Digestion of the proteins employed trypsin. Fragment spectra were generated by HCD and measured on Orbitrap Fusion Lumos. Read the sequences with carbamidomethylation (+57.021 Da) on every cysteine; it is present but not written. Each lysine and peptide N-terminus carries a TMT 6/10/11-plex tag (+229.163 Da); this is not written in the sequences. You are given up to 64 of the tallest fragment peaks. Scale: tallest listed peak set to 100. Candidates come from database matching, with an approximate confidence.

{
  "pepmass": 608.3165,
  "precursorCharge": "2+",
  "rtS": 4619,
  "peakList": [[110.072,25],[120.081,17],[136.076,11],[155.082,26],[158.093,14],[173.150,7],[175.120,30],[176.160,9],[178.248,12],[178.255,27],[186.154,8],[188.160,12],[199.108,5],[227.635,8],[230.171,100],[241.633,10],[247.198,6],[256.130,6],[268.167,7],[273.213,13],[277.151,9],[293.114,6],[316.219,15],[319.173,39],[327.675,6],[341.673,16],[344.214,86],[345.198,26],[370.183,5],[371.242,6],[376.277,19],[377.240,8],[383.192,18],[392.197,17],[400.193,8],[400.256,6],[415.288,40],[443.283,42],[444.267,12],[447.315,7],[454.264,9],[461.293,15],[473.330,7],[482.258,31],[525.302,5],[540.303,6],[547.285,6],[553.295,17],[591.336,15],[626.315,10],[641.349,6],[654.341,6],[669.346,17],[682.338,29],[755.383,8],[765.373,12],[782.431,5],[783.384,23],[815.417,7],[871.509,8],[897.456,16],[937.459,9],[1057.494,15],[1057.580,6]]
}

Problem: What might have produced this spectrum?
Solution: FYEIDSGR
Match probability: 99%

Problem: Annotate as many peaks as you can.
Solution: 120.081 is F immonium, 136.076 is Y immonium, 158.093 is y1-NH3, 175.120 is y1, 230.171 is whole tag, 319.173 is y3, 377.240 is b1, 540.303 is b2, 547.285 is y5, 641.349 is a3, 669.346 is b3, 782.431 is b4, 897.456 is b5